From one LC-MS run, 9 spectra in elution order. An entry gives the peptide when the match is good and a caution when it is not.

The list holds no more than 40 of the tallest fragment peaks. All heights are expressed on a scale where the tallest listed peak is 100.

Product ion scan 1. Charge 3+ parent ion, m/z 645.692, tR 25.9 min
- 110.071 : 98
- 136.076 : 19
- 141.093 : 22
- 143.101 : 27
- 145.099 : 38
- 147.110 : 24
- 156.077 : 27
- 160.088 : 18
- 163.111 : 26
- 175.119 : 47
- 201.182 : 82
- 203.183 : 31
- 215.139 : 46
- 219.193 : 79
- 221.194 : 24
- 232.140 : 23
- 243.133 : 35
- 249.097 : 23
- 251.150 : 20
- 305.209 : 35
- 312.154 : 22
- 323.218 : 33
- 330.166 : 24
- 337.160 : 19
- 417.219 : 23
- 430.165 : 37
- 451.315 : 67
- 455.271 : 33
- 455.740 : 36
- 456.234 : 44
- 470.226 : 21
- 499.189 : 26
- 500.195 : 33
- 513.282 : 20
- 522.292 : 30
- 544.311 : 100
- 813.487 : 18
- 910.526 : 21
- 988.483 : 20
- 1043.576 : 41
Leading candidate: LESIAQHLPEHTQK[iTRAQ8plex]
Conf.: likely, 65%
Fragment matches: 110.071 -> imm. H | 451.315 -> y1+ | 215.139 -> a2+ | 1043.576 -> y6+ | 243.133 -> b2+ | 305.209 -> cleaved tag | 522.292 -> y6++ | 330.166 -> b3+ | 312.154 -> b3-H2O+ | 513.282 -> y6-H2O++ | 337.160 -> int. AQH

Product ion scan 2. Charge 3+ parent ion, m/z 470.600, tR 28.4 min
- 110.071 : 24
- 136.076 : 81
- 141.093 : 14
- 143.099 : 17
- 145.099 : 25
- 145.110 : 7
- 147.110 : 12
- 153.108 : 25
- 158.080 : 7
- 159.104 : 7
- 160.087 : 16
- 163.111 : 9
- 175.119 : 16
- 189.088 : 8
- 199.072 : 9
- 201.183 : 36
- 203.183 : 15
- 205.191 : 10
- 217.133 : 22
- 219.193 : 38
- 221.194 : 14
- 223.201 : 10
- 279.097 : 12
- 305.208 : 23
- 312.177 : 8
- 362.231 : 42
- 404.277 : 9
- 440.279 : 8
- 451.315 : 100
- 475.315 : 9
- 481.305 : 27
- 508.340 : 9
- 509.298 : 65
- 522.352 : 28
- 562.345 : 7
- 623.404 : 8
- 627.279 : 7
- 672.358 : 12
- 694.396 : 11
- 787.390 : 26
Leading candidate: [iTRAQ8plex]-GFYDTAK[iTRAQ8plex]
Conf.: confident, 99%
Elemental formula: C51[13C]14H100N14[15N]2O18
Explained intensity: 51%
Bond coverage: 6 of 6
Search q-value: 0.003
Fragment matches: 451.315 -> y1+ | 136.076 -> imm. Y | 509.298 -> b2+ | 362.231 -> b1+ | 522.352 -> y2+ | 481.305 -> a2+ | 787.390 -> b4+ | 305.208 -> cleaved tag | 672.358 -> b3+ | 279.097 -> int. YD | 623.404 -> y3+

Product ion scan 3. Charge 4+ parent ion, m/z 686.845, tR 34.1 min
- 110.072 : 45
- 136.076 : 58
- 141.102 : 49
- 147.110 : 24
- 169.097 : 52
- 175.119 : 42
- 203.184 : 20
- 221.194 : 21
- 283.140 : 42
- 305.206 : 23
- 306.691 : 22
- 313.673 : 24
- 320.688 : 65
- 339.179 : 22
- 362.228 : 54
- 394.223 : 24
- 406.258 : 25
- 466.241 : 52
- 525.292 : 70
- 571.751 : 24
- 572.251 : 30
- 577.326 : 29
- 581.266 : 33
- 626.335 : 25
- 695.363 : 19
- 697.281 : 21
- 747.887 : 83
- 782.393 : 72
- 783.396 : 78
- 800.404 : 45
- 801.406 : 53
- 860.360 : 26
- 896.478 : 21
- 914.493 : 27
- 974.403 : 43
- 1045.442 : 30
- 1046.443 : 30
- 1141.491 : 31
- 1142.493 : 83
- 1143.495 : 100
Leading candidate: [iTRAQ8plex]-TPHFYQGDPEDAQQVEGLRPR
Conf.: probable, 85%
Elemental formula: C113[13C]7H182N35[15N]O38
Explained intensity: 24%
Bond coverage: 6 of 20
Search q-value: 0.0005
Fragment matches: 747.887 -> y13++ | 320.688 -> b3++ | 136.076 -> imm. Y | 110.072 -> imm. H | 175.119 -> y1+ | 577.326 -> y10++ | 626.335 -> y11-NH3++ | 406.258 -> b1+ | 394.223 -> b4++

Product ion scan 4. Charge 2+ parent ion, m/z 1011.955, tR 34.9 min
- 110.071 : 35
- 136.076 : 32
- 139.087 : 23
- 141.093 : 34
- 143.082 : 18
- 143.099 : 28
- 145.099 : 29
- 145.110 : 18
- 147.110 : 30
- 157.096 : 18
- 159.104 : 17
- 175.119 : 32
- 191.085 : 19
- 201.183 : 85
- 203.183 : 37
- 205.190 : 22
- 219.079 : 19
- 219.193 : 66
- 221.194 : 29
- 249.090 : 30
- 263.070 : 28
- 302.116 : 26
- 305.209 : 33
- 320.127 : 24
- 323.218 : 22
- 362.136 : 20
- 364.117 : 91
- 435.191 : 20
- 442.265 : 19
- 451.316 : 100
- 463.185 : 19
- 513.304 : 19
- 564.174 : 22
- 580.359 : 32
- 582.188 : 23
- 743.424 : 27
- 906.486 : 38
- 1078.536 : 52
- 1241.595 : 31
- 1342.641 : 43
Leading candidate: SMTM[Oxidation]DVTYGDYYEK[iTRAQ8plex]
Conf.: confident, 99%
Elemental formula: C81[13C]7H131N18[15N]O31S2
Explained intensity: 47%
Bond coverage: 10 of 13
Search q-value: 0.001
Fragment matches: 451.316 -> y1+ | 364.117 -> int. TM[Oxidation]D | 1078.536 -> y6+ | 1342.641 -> y8+ | 906.486 -> y4+ | 580.359 -> y2+ | 136.076 -> imm. Y | 1241.595 -> y7+ | 743.424 -> y3+ | 302.116 -> b3-H2O+ | 320.127 -> b3+ | 582.188 -> b5+ | 564.174 -> b5-H2O+ | 362.136 -> int. M[Oxidation]DV | 219.079 -> b2+ | 191.085 -> a2+ | 463.185 -> int. TM[Oxidation]DV

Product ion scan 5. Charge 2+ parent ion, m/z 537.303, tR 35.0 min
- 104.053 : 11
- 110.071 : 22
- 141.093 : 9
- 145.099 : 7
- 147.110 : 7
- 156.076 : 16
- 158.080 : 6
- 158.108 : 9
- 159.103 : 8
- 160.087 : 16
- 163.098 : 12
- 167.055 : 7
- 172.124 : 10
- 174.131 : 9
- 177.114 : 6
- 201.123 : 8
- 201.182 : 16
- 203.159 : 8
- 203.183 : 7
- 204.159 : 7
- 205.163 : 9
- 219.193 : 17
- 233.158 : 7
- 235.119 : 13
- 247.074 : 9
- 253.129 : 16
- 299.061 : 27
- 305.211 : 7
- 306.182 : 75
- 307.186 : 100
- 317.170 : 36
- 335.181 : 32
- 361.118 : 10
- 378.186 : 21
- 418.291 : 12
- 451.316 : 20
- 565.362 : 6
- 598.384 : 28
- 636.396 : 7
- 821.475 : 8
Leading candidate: [iTRAQ8plex]-LFAANPH
Conf.: likely, 70%
Fragment matches: 110.071 -> imm. H | 253.129 -> y2+ | 156.076 -> y1+ | 235.119 -> y2-H2O+ | 418.291 -> b1+ | 821.475 -> b5+ | 305.211 -> cleaved tag | 636.396 -> b3+ | 565.362 -> b2+

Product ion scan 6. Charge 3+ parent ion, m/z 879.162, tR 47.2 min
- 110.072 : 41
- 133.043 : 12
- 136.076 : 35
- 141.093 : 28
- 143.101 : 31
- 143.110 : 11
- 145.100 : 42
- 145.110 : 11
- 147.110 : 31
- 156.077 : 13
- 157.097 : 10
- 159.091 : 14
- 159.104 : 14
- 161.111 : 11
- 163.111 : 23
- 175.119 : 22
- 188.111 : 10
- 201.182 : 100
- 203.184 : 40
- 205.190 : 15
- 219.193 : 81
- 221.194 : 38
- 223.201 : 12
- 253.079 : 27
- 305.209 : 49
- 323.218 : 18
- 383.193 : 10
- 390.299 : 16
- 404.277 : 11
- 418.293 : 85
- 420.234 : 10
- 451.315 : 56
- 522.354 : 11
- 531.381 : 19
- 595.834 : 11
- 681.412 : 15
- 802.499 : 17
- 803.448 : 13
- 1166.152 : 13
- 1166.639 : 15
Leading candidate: [iTRAQ8plex]-IIGVDIN[Deamidated]EDK[iTRAQ8plex]FEMAK[iTRAQ8plex]
Conf.: probable, 85%
Lower-ranked matches: [iTRAQ8plex]-IIGVDINEDK[iTRAQ8plex]FEMAK[iTRAQ8plex] as its M+1 isotope (unlikely, 10%)
Elemental formula: C97[13C]21H195N26[15N]3O35S
Explained intensity: 22%
Bond coverage: 7 of 14
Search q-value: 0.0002
Fragment matches under the best match: 418.293 -> b1+ | 451.315 -> y1+ | 531.381 -> b2+ | 802.499 -> b5+ | 390.299 -> a1+ | 681.412 -> y6++ | 803.448 -> y8++ | 522.354 -> y2+

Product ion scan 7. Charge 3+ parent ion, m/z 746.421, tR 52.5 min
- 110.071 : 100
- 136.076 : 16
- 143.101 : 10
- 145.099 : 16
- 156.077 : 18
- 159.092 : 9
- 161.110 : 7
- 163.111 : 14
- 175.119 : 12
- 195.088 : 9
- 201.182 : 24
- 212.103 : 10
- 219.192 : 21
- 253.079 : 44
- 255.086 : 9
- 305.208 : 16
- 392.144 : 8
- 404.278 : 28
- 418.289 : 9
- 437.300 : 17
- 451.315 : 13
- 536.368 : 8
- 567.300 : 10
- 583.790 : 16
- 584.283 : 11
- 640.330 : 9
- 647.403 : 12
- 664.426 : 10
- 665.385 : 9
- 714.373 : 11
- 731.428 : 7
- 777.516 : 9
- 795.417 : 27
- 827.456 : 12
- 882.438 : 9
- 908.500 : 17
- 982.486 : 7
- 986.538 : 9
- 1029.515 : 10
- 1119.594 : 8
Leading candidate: [iTRAQ8plex]-VFEDLPNFGHVQVK[iTRAQ8plex]
Conf.: possible, 40%
Fragment matches: 110.071 -> imm. H | 404.278 -> b1+ | 795.417 -> b4+ | 908.500 -> b5+ | 451.315 -> y1+ | 777.516 -> y4+ | 665.385 -> y9++ | 392.144 -> int. FED | 1119.594 -> b7+

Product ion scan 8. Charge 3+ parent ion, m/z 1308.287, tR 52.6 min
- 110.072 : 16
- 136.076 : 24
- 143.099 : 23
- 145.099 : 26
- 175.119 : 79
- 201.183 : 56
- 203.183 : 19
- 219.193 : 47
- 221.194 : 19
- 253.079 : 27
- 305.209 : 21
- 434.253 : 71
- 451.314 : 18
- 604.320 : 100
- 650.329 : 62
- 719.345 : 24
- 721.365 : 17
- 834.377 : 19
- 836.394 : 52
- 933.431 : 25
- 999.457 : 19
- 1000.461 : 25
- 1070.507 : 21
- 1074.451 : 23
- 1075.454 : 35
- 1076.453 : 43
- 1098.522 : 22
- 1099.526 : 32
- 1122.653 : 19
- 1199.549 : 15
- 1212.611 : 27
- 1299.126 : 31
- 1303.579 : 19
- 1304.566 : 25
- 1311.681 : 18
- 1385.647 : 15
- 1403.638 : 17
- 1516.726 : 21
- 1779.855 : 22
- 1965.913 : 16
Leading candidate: [iTRAQ8plex]-KFNLDTVYEGQTEIDGEMYSVEHVDDGPGAFR
Conf.: probable, 85%
Elemental formula: C165[13C]7H256N43[15N]O59S
Explained intensity: 29%
Bond coverage: 9 of 31
Fragment matches: 604.320 -> y6+ | 175.119 -> y1+ | 933.431 -> y9+ | 136.076 -> imm. Y | 719.345 -> y7+ | 1070.507 -> y10+ | 1122.653 -> b7+ | 834.377 -> y8+ | 110.072 -> imm. H | 1385.647 -> y13+ | 1199.549 -> y11+

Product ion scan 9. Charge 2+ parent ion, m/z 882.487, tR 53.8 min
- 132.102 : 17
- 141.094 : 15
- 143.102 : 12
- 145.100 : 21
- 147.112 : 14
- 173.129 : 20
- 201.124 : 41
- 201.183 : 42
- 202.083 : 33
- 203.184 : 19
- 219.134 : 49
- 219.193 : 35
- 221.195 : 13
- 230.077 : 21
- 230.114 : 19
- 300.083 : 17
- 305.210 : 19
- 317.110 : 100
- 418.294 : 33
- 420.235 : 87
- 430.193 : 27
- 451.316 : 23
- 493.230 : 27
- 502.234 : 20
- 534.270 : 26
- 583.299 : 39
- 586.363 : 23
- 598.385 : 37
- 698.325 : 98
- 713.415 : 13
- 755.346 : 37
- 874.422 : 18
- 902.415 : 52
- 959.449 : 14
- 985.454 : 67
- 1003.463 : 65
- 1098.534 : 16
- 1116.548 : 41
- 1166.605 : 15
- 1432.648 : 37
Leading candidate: [iTRAQ8plex]-LFEELDN[Deamidated]FK[iTRAQ8plex]
Conf.: possible, 55%
Fragment matches: 598.385 -> y2+ | 418.294 -> b1+ | 451.316 -> y1+ | 305.210 -> cleaved tag | 1166.605 -> b7+ | 713.415 -> y3+

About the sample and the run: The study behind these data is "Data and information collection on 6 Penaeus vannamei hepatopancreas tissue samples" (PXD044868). Species sampled: Penaeus vannamei. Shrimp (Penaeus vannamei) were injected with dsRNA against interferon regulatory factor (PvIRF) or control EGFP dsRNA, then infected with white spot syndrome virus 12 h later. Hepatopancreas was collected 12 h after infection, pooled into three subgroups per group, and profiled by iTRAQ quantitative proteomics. The sample: material: hepatopancreas; treatment: white spot syndrome virus infection; time: 12 h post infection. Protease used: trypsin. The spectra were recorded on Q Exactive HF.